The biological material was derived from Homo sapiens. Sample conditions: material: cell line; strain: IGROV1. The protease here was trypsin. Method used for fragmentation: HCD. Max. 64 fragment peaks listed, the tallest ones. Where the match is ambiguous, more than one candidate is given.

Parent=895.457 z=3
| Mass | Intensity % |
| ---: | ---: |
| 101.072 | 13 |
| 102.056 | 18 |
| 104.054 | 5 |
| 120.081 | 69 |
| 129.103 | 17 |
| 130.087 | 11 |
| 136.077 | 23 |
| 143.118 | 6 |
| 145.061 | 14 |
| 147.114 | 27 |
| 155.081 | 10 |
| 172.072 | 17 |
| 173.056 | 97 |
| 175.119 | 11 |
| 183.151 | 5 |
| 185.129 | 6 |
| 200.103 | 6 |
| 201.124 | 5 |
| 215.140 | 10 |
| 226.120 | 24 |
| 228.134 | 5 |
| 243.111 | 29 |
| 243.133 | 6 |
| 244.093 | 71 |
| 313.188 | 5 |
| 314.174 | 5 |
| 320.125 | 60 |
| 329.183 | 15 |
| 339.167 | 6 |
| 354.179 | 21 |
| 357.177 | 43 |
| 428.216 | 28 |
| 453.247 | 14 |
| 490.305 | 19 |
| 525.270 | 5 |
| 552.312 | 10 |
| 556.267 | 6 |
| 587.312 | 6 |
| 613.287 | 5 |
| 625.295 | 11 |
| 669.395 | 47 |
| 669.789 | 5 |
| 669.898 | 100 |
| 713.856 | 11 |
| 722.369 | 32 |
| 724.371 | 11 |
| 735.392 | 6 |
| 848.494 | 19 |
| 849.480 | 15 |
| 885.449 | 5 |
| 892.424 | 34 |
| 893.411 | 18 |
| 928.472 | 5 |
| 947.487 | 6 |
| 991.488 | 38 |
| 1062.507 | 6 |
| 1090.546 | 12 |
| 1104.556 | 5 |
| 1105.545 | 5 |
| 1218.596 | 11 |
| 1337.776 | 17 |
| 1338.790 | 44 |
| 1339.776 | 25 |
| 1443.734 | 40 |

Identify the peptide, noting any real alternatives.
[Carbamyl]-EALAQC[Carbamidomethyl]VLAEIPQQVVGYFNTYK
Chance of being right: 99%
Next best: -

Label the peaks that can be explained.
101.072 = immonium Q, 102.056 = immonium E, 120.081 = immonium F, 129.103 = y1-H2O, 130.087 = y1-NH3, 136.077 = immonium Y, 145.061 = a1, 147.114 = y1, 173.056 = b1, 185.129 = int AL, 200.103 = int AQ, 215.140 = int EI-CO, 226.120 = int PQ, 228.134 = int QV, 243.133 = int EI, 244.093 = b2, 313.188 = int LAQ, 314.174 = int LAE, 329.183 = a3, 339.167 = b3-H2O, 354.179 = int PQQ, 357.177 = b3, 428.216 = b4, 453.247 = int PQQV, 525.270 = y4, 552.312 = int PQQVV, 556.267 = b5, 713.856 = y12-NH3++, 722.369 = y12++, 892.424 = y7, 928.472 = b8, 991.488 = y8, 1090.546 = y9, 1443.734 = y12